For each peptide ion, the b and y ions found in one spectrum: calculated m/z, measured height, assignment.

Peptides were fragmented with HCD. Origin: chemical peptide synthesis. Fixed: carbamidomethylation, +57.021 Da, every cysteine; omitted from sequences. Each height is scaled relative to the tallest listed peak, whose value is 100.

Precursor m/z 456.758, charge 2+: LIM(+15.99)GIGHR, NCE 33
175.119 31 y(1)
227.175 27 b(2)
241.645 1 y(4) 2+
270.156 1 y(5) 2+
312.178 13 y(2)
343.674 21 y(6) 2+
369.199 40 y(3)
374.211 7 b(3)
400.216 15 y(7) 2+
431.232 4 b(4)
482.283 11 y(4)
539.305 100 y(5)
686.340 82 y(6)
799.424 5 y(7)

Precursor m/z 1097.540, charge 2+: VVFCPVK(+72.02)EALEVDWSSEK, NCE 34
147.113 22 y(1)
199.144 100 b(2)
276.155 9 y(2)
346.213 37 b(3)
363.187 23 y(3)
450.219 35 y(4)
636.299 65 y(5)
751.326 46 y(6)
850.394 31 y(7)
979.437 44 y(8)
1092.521 32 y(9)
1163.558 48 y(10)
1292.600 44 y(11)
1492.717 36 y(12)
1591.785 10 y(13)
1688.838 53 y(14)

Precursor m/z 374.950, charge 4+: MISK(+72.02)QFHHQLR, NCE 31
175.119 47 y(1)
208.634 1 y(3) 2+
230.798 2 y(5) 3+
245.132 13 b(2)
266.644 1 b(4) 2+
277.164 20 y(4) 2+
279.821 1 y(6) 3+
288.203 17 y(2)
322.507 1 y(7) 3+
345.693 28 y(5) 2+
389.212 19 y(8) 3+
416.262 34 y(3)
418.223 48 y(9) 3+
419.228 32 y(6) 2+
455.918 12 y(10) 3+
483.257 25 y(7) 2+
532.280 1 b(4)
541.266 1 b(8) 2+
553.320 49 y(4)
583.315 42 y(8) 2+
626.831 100 y(9) 2+
690.379 19 y(5)
837.448 13 y(6)
944.466 1 b(7)
965.506 8 y(7)

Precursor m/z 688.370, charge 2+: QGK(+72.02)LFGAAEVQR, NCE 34
175.119 14 y(1)
186.087 4 b(2)
303.178 7 y(2)
386.203 35 b(3)
402.246 11 y(3)
499.287 3 b(4)
531.289 5 y(4)
602.326 15 y(5)
673.363 11 y(6)
730.384 90 y(7)
877.453 100 y(8)
990.537 58 y(9)
1190.653 12 y(10)
1247.674 8 y(11)

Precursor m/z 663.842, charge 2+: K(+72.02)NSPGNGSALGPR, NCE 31
175.119 14 y(1)
272.172 9 y(2)
315.166 60 b(2)
329.188 21 y(7) 2+
329.193 21 y(3)
386.209 1 y(8) 2+
402.198 57 b(3)
414.720 1 y(9) 2+
442.277 7 y(4)
463.246 20 y(10) 2+
499.251 1 b(4)
506.762 9 y(11) 2+
513.314 5 y(5)
528.259 1 b(11) 2+
556.273 2 b(5)
576.786 1 b(12) 2+
600.346 17 y(6)
657.368 20 y(7)
670.315 1 b(6)
727.337 1 b(7)
771.411 16 y(8)
814.369 1 b(8)
828.432 15 y(9)
885.406 2 b(9)
925.485 100 y(10)
1012.517 62 y(11)
1126.560 12 y(12)
1152.564 1 b(12)

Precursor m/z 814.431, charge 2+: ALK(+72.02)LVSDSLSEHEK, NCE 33
147.113 9 y(1)
185.128 9 b(2)
276.155 3 y(2)
385.245 100 b(3)
413.214 22 y(3)
498.329 17 b(4)
542.257 8 y(4)
597.397 4 b(5)
629.289 15 y(5)
722.370 6 y(12) 2+
742.373 5 y(6)
829.405 19 y(7)
944.432 16 y(8)
1031.464 81 y(9)
1130.532 77 y(10)
1243.616 58 y(11)
1443.733 9 y(12)

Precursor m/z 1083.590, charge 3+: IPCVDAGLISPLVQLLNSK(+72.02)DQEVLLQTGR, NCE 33
175.119 29 y(1)
211.144 16 b(2)
232.140 10 y(2)
333.188 29 y(3)
461.247 38 y(4)
574.331 35 y(5)
687.415 35 y(6)
713.329 5 b(7)
786.483 16 y(7)
915.526 8 y(8)
1043.584 15 y(9)
1103.593 100 b(20) 2+
1158.611 24 y(10)
1358.727 12 y(11)
1394.762 4 b(25) 2+
1445.759 13 y(12)
1559.802 28 y(13)
1672.886 9 y(14)
1785.970 4 y(15)

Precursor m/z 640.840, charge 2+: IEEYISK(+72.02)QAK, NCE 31
147.113 25 y(1)
218.150 14 y(2)
243.134 99 b(2)
317.182 2 y(5) 2+
346.208 14 y(3)
372.177 40 b(3)
373.724 4 y(6) 2+
455.256 1 y(7) 2+
468.240 4 b(7) 2+
535.240 11 b(4)
546.325 20 y(4)
567.787 1 b(9) 2+
633.357 100 y(5)
746.441 46 y(6)
909.504 42 y(7)
1038.547 67 y(8)
1167.589 26 y(9)

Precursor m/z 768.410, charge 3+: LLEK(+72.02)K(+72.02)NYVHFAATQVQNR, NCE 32
175.119 49 y(1)
227.175 100 b(2)
289.162 9 y(2)
356.218 3 b(3)
516.289 20 y(4)
517.773 1 y(9) 2+
556.334 9 b(4)
586.302 31 y(10) 2+
635.346 5 b(9) 2+
635.836 5 y(11) 2+
644.347 26 y(5)
717.368 16 y(12) 2+
745.395 33 y(6)
756.450 8 b(5)
774.389 34 y(13) 2+
816.432 44 y(7)
830.441 3 b(13) 2+
874.447 29 y(14) 2+
887.469 53 y(8)
974.505 44 y(15) 2+
1033.556 5 b(7)
1034.538 54 y(9)
1039.027 82 y(16) 2+
1095.569 12 y(17) 2+
1132.625 6 b(8)
1171.597 44 y(10)
1270.665 9 y(11)
1433.728 3 y(12)
1547.771 3 y(13)

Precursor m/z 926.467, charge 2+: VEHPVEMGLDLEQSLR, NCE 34
175.119 100 y(1)
229.118 12 b(2)
366.177 58 b(3)
503.294 10 y(4)
554.261 6 b(10) 2+
745.420 17 y(6)
1030.553 15 y(9)
1161.593 17 y(10)
1290.636 29 y(11)
1389.704 11 y(12)
1486.757 78 y(13)